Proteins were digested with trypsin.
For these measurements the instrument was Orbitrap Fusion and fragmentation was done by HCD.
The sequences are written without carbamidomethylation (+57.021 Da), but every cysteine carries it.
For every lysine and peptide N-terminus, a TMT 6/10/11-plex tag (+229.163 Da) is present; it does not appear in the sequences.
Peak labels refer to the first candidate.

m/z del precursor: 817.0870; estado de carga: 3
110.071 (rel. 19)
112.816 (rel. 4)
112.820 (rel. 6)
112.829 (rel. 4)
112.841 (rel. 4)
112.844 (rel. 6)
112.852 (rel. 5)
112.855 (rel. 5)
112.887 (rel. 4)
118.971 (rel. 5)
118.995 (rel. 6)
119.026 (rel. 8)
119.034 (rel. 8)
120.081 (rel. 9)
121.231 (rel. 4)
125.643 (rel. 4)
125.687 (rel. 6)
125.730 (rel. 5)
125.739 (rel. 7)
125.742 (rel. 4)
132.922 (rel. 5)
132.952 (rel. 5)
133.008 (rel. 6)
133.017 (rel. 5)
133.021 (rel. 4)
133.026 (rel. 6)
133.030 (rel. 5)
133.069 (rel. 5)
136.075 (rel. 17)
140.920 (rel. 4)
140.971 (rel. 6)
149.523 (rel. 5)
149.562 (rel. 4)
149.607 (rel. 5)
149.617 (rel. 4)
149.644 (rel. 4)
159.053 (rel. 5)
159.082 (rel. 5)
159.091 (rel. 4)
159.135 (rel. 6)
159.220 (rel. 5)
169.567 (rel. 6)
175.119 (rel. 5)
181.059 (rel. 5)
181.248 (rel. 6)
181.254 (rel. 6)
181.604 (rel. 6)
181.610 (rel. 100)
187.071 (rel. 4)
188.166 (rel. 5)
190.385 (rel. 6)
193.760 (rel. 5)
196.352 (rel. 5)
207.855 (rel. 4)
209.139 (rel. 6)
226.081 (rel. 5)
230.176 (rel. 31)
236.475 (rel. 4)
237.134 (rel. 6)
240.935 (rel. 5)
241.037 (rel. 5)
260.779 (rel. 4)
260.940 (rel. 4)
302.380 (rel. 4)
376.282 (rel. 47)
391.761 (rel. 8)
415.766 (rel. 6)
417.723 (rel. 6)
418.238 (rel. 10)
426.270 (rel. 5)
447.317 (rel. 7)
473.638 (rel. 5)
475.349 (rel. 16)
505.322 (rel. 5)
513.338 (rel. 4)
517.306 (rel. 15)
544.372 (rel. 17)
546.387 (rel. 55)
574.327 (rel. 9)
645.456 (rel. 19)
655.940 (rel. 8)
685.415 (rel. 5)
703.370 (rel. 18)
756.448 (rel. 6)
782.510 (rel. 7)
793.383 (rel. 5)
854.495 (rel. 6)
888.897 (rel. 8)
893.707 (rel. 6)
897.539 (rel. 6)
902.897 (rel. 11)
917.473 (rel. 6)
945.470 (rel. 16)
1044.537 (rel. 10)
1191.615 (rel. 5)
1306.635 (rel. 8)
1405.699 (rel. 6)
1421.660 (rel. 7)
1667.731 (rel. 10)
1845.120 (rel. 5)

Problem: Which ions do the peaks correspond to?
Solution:
mz,ion
376.282,y1
475.349,y2
546.387,y3
645.456,y4
782.510,y5
391.761,y5++
897.539,y6
1405.699,y10
418.238,b2
517.306,b3
574.327,b4
703.370,b5
945.470,b7
1044.537,b8
1191.615,b9
1306.635,b10
1421.660,b11
1667.731,b13
902.897,b14++
917.473,a7
110.071,imm H
120.081,imm F

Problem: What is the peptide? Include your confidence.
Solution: GMVGENQVFDDMDHVAVK
Certainty: secure
Other possibilities: none